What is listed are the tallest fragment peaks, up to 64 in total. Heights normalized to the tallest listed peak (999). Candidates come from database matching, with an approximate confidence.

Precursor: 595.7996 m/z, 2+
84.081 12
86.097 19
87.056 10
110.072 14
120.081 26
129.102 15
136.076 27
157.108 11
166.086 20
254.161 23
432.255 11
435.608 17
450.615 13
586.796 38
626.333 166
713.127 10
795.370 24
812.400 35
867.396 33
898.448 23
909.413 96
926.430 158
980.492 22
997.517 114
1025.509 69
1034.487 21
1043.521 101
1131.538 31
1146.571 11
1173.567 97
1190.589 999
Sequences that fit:
  RPRTDGENVF [very strong]
Modifications: none | Molecular formula: C50H79N17O17 | Precursor error: +0.6 ppm | Explained intensity: 72% | Source protein: N-lysine methyltransferase KMT5A (KMT5A, Q9NQR1) | Protein positions: 80-89 | Organism: Homo sapiens | Neutral mass: 1189.585 Da
Explained peaks: 87.056 is imm. N; 120.081 is imm. F; 166.086 is y1; 254.161 is b2; 586.796 is precursor-H2O++; 626.333 is b5; 795.370 is b7-NH3; 812.400 is b7; 909.413 is b8-NH3; 997.517 is a9; 1025.509 is b9; 1034.487 is y9; 1190.589 is precursor

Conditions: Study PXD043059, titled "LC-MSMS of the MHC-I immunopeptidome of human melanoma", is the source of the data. Sample from Homo sapiens. The peptides were not produced by a protease digestion step. Instrument = orbitrap.